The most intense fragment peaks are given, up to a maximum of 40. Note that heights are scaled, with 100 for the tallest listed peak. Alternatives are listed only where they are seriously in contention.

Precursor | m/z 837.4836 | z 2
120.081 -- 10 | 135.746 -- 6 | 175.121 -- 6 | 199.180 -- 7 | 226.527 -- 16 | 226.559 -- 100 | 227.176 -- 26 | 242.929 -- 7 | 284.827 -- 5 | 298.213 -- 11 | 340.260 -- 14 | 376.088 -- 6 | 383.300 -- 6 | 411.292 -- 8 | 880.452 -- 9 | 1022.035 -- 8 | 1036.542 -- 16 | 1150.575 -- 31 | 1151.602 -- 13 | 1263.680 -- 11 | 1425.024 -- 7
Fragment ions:
175.121  y1
199.180  a2
227.176  b2
298.213  int LLA
340.260  b3
383.300  a4
411.292  b4
880.452  y8
1036.542  y10
1150.575  y11
1263.680  y12
Plausible peptides:
- ILLAINGVVYDVTAGR (confidence 90%)
Modified residues: none
Monoisotopic mass: 1672.9512 Da
Mass error: +0.9 ppm
Share of listed intensity explained: 45%
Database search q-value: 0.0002
From protein: Cytochrome b5 heme-binding domain-containing protein (FOMPIDRAFT_1022902, S8FLK8)

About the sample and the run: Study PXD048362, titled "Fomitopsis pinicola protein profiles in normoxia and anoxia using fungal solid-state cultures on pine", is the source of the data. The sample was prepared from Fomitopsis pinicola. The proteins underwent trypsin digestion. Spectra from Orbitrap Exploris 480.